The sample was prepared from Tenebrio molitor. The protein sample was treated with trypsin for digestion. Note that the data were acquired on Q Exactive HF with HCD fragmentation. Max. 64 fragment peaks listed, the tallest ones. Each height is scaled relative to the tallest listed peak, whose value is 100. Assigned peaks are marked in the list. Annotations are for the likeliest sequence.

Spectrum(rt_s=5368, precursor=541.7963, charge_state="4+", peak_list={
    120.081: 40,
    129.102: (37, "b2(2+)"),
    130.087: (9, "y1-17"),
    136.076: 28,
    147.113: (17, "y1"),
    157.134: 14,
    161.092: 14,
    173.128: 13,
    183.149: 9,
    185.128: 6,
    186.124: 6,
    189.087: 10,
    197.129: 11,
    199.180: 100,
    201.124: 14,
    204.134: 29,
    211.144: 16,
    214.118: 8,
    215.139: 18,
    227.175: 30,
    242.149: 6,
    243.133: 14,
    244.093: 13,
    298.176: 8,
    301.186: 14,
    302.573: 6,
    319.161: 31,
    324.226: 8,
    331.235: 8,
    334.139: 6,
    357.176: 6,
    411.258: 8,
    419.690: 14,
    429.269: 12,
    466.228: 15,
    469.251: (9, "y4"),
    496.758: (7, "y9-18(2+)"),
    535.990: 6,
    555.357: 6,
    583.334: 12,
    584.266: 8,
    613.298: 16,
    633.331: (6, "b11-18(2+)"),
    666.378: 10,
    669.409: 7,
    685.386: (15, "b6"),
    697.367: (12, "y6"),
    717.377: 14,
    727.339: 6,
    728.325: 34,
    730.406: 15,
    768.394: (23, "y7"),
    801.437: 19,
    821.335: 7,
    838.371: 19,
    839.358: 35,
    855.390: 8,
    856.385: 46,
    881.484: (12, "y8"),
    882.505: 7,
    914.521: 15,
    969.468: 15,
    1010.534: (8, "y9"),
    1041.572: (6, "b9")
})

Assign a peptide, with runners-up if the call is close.
- KKLEADINELEIALDHANK (prob. 99%)

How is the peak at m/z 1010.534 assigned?
At m/z 1010.534 the ion is y9, which denotes the last 9 residues (EIALDHANK), charge 1+.

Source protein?
Myosin heavy chain, muscle (GEV33_005107, A0A8J6HQ90), residues 2018 to 2036.

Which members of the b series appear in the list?
b2, b6 and b9.

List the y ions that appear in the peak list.
y1, y4, y6, y7, y8 and y9.